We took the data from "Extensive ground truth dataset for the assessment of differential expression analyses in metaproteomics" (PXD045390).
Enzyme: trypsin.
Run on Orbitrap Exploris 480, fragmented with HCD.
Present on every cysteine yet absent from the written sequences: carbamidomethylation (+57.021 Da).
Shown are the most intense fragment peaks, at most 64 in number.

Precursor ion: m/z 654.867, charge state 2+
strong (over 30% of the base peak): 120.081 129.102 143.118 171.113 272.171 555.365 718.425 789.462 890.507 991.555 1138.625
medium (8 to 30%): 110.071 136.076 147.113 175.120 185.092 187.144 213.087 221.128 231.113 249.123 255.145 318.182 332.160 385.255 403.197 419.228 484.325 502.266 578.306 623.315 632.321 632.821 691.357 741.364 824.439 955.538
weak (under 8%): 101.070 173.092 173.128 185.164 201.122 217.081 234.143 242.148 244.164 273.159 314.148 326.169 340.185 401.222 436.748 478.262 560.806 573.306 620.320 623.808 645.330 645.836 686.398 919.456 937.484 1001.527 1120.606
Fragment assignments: {"y6": 718.425, "Imm-F": 120.081, "y8": 890.507, "y7": 789.462, "y9": 991.555, "a2": 143.118, "y10": 1138.625, "b2": 171.113, "y5": 555.365, "y2": 272.171, "y3": 385.255, "Imm-Y": 136.076, "y4": 484.325, "FT internal": 249.123, "FT-28 internal": 221.128, "b3": 318.182, "y1": 175.120, "b5-18": 502.266, "FT-18 internal": 231.113, "b4": 419.228, "y2-17": 255.145, "b4-18": 401.222, "b6-18": 573.306, "TA internal": 173.092, "y10-18^2": 560.806, "y8-18^2": 436.748, "y10-18": 1120.606}
Rank 1: AVFTTAYAVIPR
Estimated probability: 99%
Explained intensity: 74%
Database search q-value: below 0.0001